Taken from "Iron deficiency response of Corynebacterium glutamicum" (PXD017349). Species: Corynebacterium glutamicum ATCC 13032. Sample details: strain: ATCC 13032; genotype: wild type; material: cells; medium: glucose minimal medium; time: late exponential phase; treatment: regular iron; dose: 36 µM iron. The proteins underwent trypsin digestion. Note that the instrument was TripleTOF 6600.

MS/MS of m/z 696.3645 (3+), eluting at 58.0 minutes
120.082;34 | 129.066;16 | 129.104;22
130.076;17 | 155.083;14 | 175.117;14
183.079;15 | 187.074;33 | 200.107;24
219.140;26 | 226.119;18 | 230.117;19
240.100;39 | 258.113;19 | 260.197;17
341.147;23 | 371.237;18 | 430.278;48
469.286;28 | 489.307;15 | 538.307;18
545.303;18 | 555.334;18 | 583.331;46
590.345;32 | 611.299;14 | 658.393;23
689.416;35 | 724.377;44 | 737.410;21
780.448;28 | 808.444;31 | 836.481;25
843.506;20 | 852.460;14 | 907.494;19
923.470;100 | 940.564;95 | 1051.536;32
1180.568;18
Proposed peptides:
1. AQLRNPGADAGEAFVTTQLK 0.99
Mods: none
Monoisotopic mass: 2086.0807 Da
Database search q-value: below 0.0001
Protein match: Pyruvate dehydrogenase E1 component (aceE, Q8NNF6)
Location: 804-823
Species: Corynebacterium glutamicum
Observed mass: 2086.072 Da
Residues whose order the peaks leave open: A1-Q2, L3-R4, P6-G7, A10-G11, T17-Q18, L19-K20
Fragment assignments:
mz,ion
260.197,y2
489.307,y4
590.345,y5
689.416,y6
836.481,y7
200.107,b2
469.286,b4
583.331,b5
737.410,b7
808.444,b8
923.470,b9
1051.536,b11
1180.568,b12
129.104,y1-H2O
183.079,b2-NH3
555.334,a5
780.448,a8
129.066,internal-GA
226.119,internal-PGA
341.147,internal-PGAD
120.082,immonium F